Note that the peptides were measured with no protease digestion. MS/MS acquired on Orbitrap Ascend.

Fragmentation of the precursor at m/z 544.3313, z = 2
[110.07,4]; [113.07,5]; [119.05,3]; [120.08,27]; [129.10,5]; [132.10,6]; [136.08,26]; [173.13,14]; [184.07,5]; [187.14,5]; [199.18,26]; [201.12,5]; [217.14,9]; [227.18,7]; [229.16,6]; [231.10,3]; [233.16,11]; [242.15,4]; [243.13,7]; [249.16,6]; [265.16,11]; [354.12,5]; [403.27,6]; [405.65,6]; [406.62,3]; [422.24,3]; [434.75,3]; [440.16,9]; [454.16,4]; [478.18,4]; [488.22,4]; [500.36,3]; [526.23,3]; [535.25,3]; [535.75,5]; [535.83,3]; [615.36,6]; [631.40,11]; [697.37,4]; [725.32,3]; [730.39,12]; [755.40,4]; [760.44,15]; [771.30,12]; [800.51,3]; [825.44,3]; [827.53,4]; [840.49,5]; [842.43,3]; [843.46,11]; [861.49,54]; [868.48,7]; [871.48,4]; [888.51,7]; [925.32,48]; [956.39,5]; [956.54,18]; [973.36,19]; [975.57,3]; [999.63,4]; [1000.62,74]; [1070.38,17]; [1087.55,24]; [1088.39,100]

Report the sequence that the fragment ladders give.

Precursor neutral mass is 1086.648 Da (m/z 544.3313, charge state 2+).

y series, reading in from the C-terminus, initial value water plus a proton (19.018):
y1 132.10: +113.08 = L/I
y? 500.36: +368.26 = residues left unassigned
y? 631.40: +131.04 = M
y? 760.44: +129.04 = E
y? 861.49: +101.05 = T
From the last y ion to the intact peptide (MH+): 226.17 = a gap consistent with L/I + L/I

Combined: <226.17>TEM<368.26>L. These steps give only the mass of each gap. Read L as L or I.

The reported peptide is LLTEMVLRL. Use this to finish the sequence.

LL weighs 226.168, for the gap of 226.17.
VLR weighs 368.254, for the gap of 368.26.
Its calculated mass is 1086.647 Da, and the precursor gives 1086.648.

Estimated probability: 98%
Peak identities: 132.10 = y1; 199.18 = a2; 227.18 = b2; 422.24 = y7-H2O²⁺; 500.36 = y4; 631.40 = y5; 760.44 = y6; 861.49 = y7